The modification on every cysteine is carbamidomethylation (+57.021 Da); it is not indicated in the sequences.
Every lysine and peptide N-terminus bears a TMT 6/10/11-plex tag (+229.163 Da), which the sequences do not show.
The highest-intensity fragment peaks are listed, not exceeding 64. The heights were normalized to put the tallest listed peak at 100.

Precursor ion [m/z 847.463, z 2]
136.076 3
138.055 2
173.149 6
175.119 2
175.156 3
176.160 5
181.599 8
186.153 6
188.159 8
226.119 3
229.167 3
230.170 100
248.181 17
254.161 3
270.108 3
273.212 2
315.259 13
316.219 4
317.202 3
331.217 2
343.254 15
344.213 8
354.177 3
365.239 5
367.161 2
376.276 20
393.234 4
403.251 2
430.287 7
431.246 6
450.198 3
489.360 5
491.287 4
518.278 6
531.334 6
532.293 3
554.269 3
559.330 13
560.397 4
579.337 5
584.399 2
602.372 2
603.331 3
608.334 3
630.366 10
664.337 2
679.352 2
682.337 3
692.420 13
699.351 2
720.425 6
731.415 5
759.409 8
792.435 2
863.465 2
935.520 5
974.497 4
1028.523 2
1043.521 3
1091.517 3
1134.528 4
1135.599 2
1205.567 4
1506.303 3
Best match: LSEAESQCALK - 0.99
PTMs: only the fixed ones | Protein match: Ecotropic viral integration site 5 (Evi5, A0A8I5ZM01) | Observed mass: 1692.911 Da | Order taken from the database: S6-Q7
Annotated peaks: cleaved tag (230.170), a1 (315.259), b1 (343.254), y1 (376.276), b2 (430.287), y2 (489.360), a3 (531.334), b3 (559.330), y3 (560.397), a4 (602.372), b4 (630.366), y4 (720.425), a5 (731.415), b5 (759.409), y6 (935.520), b7 (974.497), b8 (1134.528), y8 (1135.599), b9 (1205.567)

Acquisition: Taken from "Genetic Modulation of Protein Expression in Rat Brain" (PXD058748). The sample was taken from Rattus norvegicus. Experimental condition: material: whole brain. Digestion of the proteins employed trypsin. MS/MS on Orbitrap Fusion, fragmentation by HCD.